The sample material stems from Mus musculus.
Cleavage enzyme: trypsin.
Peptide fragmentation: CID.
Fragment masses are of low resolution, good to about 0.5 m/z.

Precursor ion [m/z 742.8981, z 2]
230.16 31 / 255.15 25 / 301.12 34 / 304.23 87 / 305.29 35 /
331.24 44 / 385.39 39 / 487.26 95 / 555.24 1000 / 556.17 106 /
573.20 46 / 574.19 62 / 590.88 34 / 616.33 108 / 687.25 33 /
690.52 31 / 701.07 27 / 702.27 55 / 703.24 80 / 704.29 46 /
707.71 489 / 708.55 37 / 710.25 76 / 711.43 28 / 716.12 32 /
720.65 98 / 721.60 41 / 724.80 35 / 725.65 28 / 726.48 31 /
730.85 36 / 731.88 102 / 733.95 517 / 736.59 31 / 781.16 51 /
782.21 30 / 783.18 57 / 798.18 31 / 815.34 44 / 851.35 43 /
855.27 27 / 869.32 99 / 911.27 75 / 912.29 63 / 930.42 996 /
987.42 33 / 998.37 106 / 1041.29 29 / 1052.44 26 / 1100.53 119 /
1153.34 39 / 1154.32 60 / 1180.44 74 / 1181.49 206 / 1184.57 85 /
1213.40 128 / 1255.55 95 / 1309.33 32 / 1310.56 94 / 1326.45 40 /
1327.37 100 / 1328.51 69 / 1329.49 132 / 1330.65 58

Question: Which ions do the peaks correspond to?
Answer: 255.15 (y2-NH3), 301.12 (b1), 385.39 (y3), 487.26 (b3), 555.24 (y5), 556.17 (y5 isotope), 616.33 (b4), 687.25 (b5), 733.95 (precursor-H2O++), 815.34 (b6), 851.35 (y8-H2O), 869.32 (y8), 930.42 (b7), 987.42 (b8), 998.37 (y9), 1100.53 (b9), 1184.57 (y11), 1213.40 (b10), 1310.56 (b11)

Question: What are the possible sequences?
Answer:
#1 [+229.1629]-AGEEAQDGLLPR, probability 99%

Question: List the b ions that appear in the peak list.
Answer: b1, b3, b4, b5, b6, b7, b8, b9, b10 and b11.

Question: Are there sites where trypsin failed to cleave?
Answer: No site was missed.

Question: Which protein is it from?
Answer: non-specific serine/threonine protein kinase (Lmtk3, A0A3B2WCD2), residues 1252 to 1263.

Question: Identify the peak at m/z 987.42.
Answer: m/z 987.42, ion b8, the first 8 residues (AGEEAQDG), charge 1+.